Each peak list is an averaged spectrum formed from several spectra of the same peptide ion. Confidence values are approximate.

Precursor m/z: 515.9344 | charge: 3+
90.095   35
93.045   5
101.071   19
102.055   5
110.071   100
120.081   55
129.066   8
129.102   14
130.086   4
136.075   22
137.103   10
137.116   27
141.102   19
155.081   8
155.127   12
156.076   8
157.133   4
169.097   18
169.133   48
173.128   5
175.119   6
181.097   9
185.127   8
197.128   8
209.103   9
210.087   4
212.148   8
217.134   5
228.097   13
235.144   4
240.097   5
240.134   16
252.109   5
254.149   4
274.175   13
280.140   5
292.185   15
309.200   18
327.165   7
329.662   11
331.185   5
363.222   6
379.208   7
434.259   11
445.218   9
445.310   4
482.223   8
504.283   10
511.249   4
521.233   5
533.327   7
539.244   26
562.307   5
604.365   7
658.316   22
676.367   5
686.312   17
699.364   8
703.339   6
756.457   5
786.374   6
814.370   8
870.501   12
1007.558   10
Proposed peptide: ER(+10.01)GEGFQQAVAAHK(+8.01)
How sure: 99%
Modifications: a heavy SILAC label on R2 and a heavy SILAC label on K14 | Formula: C53[13C]12H102N16[15N]6O21 | Monoisotopic mass: 1544.7815 Da | Explained intensity: 50% | From protein: Ribose import binding protein RbsB (rbsB, P02925) | Taxon: Escherichia coli | Stretches of unproven order: E1-E4
Assigned peaks: {"immonium H": 110.071, "immonium F": 120.081, "y1-H2O": 137.116, "b5": 539.244, "a6": 658.316, "immonium Q": 101.071, "b6": 686.312, "y2": 292.185, "y2-H2O": 274.175, "y1": 155.127, "y4": 434.259, "y9": 1007.558, "y9 2+": 504.283, "b4": 482.223, "b7": 814.370, "y6": 604.365, "y5": 533.327, "VAAH internal": 379.208, "y3": 363.222, "a7": 786.374, "AAH internal": 280.140, "a1": 102.055, "b5-H2O": 521.233, "a5": 511.249}

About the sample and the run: Source species: Escherichia coli. Fragmentation = HCD.